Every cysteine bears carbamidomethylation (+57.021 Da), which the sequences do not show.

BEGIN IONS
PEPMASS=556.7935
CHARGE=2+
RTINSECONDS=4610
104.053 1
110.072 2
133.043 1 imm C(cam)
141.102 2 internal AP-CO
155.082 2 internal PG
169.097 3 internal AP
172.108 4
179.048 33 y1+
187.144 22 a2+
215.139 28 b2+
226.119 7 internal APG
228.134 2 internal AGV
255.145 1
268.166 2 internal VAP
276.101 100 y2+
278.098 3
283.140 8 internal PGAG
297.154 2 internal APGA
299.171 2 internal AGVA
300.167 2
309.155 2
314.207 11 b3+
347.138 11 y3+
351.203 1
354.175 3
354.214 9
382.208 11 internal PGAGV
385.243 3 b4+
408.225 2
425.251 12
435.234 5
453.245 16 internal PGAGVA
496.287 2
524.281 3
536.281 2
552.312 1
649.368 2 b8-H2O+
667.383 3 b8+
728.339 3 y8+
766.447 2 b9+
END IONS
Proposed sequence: TLVAPGAGVAPC - 0.99
PTMs: only the fixed ones | Error: +2.6 ppm | Share of listed intensity explained: 83% | Bonds covered: 7 of 11 | Measured neutral mass: 1111.572 Da | Termini: one end was not made by the enzyme | Order not shown by the fragments: T1-L2, P5-G8

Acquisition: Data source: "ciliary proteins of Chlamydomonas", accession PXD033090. The sample was taken from Chlamydomonas reinhardtii. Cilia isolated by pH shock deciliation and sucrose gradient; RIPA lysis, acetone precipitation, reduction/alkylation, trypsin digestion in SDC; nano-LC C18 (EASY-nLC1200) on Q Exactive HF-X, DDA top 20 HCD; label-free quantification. Experimental condition: strain: 21gr (CC-1690, mt+); genotype: wild type; material: cilia. The sample was digested using trypsin. Fragment ions were generated by HCD.